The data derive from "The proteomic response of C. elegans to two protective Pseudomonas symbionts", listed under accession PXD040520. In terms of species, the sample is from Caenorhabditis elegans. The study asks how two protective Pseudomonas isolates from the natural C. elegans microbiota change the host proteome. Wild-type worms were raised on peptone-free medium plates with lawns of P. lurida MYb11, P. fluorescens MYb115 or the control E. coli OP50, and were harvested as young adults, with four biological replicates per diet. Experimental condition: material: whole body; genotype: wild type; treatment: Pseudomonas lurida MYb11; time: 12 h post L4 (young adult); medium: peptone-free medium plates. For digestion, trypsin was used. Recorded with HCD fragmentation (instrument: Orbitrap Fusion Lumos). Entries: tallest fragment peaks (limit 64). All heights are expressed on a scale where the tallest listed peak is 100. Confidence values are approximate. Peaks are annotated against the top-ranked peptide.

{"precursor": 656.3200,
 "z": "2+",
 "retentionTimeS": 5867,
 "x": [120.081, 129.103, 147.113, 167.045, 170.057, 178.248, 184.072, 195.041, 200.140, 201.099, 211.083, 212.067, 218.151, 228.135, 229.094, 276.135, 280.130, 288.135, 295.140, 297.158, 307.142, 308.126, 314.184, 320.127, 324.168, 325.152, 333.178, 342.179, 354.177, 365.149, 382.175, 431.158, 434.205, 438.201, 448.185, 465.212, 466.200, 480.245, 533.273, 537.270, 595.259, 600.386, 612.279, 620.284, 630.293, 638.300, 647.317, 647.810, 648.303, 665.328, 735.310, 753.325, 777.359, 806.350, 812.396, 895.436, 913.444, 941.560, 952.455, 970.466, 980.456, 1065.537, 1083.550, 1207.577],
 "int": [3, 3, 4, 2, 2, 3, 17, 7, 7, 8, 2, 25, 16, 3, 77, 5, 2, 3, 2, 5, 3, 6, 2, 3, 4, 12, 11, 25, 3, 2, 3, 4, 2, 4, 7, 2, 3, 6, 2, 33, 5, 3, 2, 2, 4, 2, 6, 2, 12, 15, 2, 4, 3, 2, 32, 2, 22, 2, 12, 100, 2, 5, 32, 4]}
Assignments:
120.081	imm F
129.103	y1-H2O
147.113	y1
200.140	y2-H2O
201.099	a2
211.083	b2-H2O
212.067	b2-NH3
218.151	y2
228.135	internal-NL
229.094	b2
276.135	internal-FQ
314.184	a3
320.127	internal-GFD
324.168	b3-H2O
325.152	b3-NH3
333.178	y3
342.179	b3
382.175	b4-NH3
434.205	internal-GTFQ
448.185	internal-QGFD
480.245	y4
533.273	y10-H2O^2+
537.270	y5
630.293	b6-NH3
647.317	b6
647.810	precursor-NH3^2+
648.303	y6-NH3
665.328	y6
812.396	y7
895.436	y8-H2O
913.444	y8
952.455	y9-H2O
970.466	y9
1065.537	y10-H2O
1083.550	y10
Proposed sequence: NNLGTFQGFDAK (firm, 99%)
Explained intensity: 83%
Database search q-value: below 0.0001
From protein: Peptidase A1 domain-containing protein (asp-14, Q94271)
Organism: Caenorhabditis elegans
Observed mass: 1310.625 Da
Order not shown by the fragments: none